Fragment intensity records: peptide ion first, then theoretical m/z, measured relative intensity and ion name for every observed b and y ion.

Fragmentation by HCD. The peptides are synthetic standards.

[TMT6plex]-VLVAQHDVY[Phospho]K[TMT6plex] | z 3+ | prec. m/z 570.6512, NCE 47
(329.24 67) b1
(376.28 35) y1
(439.28 2) b6^2
(442.32 100) b2
(485.73 3) y5^2
(496.79 10) b7^2
(541.39 94) b3
(612.43 58) b4
(619.31 26) y2
(718.37 17) y3
(740.49 23) b5
(833.40 14) y4
(970.46 3) y5

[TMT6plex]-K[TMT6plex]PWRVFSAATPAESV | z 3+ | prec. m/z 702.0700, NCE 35
(118.09 18) y1
(205.12 41) y2
(294.22 4) b1^2
(334.16 3) y3
(502.25 11) y5
(513.83 2) b4^2
(563.37 1) b5^2
(587.43 12) b1
(636.90 2) b6^2
(680.42 7) b7^2
(715.94 19) b8^2
(751.46 51) b9^2
(801.98 100) b10^2
(850.51 8) b11^2
(886.02 42) b12^2
(950.55 26) b13^2
(994.06 4) b14^2
(1501.90 2) b9
(1602.95 1) b10

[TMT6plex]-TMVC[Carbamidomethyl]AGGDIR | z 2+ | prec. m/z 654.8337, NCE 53
(175.12 99) y1
(288.20 100) y2
(331.22 46) b1
(462.26 35) b2
(561.33 13) b3
(588.31 1) y6
(721.36 4) b4

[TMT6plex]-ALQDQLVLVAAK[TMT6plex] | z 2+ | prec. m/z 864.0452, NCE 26
(301.21 26) b1
(376.28 46) y1
(414.29 31) b2
(415.29 3) y6^2
(447.31 48) y2
(518.35 82) y3
(542.35 27) b3
(617.42 41) y4
(657.38 100) b4
(730.50 53) y5
(785.44 23) b5
(829.57 37) y6
(898.52 37) b6
(942.65 18) y7
(997.59 52) b7
(1070.71 64) y8
(1110.67 36) b8
(1185.74 18) y9
(1209.74 44) b9
(1280.78 23) b10
(1313.80 14) y10
(1351.81 16) b11
(1426.88 12) y11

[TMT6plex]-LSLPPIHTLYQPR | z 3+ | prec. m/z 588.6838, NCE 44
(175.12 8) y1
(272.17 10) y2
(343.25 14) b1
(400.23 2) y3
(430.29 56) b2
(457.75 1) y7^2
(494.31 1) b7^2
(543.37 100) b3
(563.29 8) y4
(640.42 7) b4
(676.38 11) y5
(737.48 1) b5
(777.43 20) y6
(850.56 5) b6
(914.48 11) y7
(1027.57 3) y8
(1124.62 3) y9

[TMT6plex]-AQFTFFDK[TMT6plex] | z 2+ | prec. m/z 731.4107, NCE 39
(301.21 46) b1
(376.28 100) y1
(429.27 55) b2
(491.30 21) y2
(576.33 29) b3
(638.37 29) y3
(677.38 35) b4
(785.44 23) y4
(824.45 22) b5
(886.49 22) y5
(971.52 13) b6
(1033.56 17) y6
(1086.55 38) b7
(1161.61 11) y7

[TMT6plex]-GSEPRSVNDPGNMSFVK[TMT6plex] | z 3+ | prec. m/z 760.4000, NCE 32
(376.28 8) y1
(378.71 1) b5^2
(475.34 3) y2
(503.27 12) b3
(528.79 1) b8^2
(554.80 2) y8^2
(586.30 100) b9^2
(622.41 3) y3
(669.34 4) y10^2
(709.44 5) y4
(720.36 2) b12^2
(785.88 1) b13^2
(829.39 1) b14^2
(840.49 2) y5
(888.97 9) y14^2
(902.93 1) b15^2
(952.46 1) b16^2
(953.49 1) y15^2
(1108.60 23) y8
(1171.59 2) b9

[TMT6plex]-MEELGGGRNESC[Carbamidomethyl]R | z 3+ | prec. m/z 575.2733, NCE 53
(175.12 61) y1
(335.15 13) y2
(361.21 58) b1
(411.19 2) y6^2
(422.18 31) y3
(490.25 100) b2
(551.22 11) y4
(553.26 4) y10^2
(619.30 67) b3
(665.27 15) y5
(732.38 5) b4
(789.40 5) b5
(846.42 2) b6
(903.44 3) b7

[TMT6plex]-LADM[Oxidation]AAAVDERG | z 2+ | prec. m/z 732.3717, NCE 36
(232.14 15) y2
(343.25 10) b1
(361.18 100) y3
(414.29 11) b2
(476.21 3) y4
(529.32 36) b3
(575.28 1) y5
(646.32 2) y6
(676.35 3) b4
(717.35 4) y7
(747.39 3) b5
(788.39 6) y8
(818.43 4) b6
(889.47 3) b7
(935.43 2) y9
(1103.56 4) b9

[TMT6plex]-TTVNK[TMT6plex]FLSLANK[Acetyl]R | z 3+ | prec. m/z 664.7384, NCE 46
(175.12 100) y1
(331.22 62) b1
(345.22 16) y2
(432.27 68) b2
(501.82 71) b5^2
(530.30 35) y4
(531.33 37) b3
(575.36 50) b6^2
(631.90 37) b7^2
(643.39 27) y5
(645.38 39) b4
(674.42 10) y9^2
(675.41 58) b8^2
(730.42 57) y6
(731.44 23) y10^2
(831.50 11) y12^2
(843.50 44) y7
(990.57 33) y8

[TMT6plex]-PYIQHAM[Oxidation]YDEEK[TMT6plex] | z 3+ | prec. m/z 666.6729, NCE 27
(376.28 26) y1
(434.75 83) b5^2
(470.27 100) b6^2
(490.29 5) b2
(505.32 25) y2
(530.25 6) y6^2
(543.78 96) b7^2
(565.77 11) y7^2
(603.37 10) b3
(625.32 29) b8^2
(634.29 9) y8^2
(634.36 32) y3
(682.83 42) b9^2
(698.32 2) y9^2
(731.43 47) b4
(747.35 13) b10^2
(749.39 34) y4
(754.87 1) y10^2
(811.87 8) b11^2
(868.49 17) b5
(912.45 36) y5
(939.52 4) b6
(1059.49 16) y6
(1130.52 8) y7

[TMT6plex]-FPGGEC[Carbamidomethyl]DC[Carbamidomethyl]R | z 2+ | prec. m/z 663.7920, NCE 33
(175.12 6) y1
(335.15 100) y2
(377.24 55) b1
(474.29 1) b2
(475.68 5) y8^2
(531.31 2) b3
(588.33 2) b4
(610.21 4) y4
(717.38 5) b5
(853.29 2) y7
(877.41 1) b6
(950.35 27) y8
(992.43 19) b7
(1152.47 1) b8